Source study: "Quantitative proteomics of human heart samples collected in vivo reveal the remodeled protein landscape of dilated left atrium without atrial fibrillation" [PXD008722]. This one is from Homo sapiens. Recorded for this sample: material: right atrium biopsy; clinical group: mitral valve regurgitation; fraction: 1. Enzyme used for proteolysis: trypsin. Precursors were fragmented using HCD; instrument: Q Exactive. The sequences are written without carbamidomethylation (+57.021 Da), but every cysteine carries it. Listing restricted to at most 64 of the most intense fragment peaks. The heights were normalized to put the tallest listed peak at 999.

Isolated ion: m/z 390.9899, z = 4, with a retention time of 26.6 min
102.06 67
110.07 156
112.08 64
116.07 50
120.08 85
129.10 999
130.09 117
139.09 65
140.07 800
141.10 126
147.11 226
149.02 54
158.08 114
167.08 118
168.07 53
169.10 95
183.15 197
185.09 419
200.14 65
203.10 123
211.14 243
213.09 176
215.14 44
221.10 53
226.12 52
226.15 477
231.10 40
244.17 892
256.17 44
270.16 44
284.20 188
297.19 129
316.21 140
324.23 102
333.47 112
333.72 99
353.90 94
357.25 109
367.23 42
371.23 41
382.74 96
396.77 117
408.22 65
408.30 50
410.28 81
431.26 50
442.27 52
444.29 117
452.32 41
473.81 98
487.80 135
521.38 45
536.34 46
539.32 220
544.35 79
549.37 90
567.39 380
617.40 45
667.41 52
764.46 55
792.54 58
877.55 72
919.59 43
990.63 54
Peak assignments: 147.11 = y1, 244.17 = y2, 357.25 = y3, 567.39 = y5, 284.20 = y5++, 792.54 = y7, 396.77 = y7++, 617.40 = y11++, 444.29 = y12+++, 333.47 = y12++++, 231.10 = b2, 129.10 = y1-H2O, 130.09 = y1-NH3, 226.15 = y2-H2O, 452.32 = y4-H2O, 213.09 = b2-H2O, 102.06 = a1, 203.10 = a2, 297.19 = internal PAK, 324.23 = internal PII, 371.23 = internal KLE, 410.28 = internal PAKL, 442.27 = internal AKLE, 539.32 = internal PAKLE, 549.37 = internal PKPII, 333.72 = y12++++ 13C
Call: ETPAKLEPKPIIPK (prob. 99%)
Modifications: none; Elemental formula: C73H125N17O20; Monoisotopic mass: 1559.9287 Da; Precursor mass error: +1.2 ppm; Cleavages seen: 7 of 13; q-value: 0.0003; Taxon: Homo sapiens; Observed mass: 1559.930 Da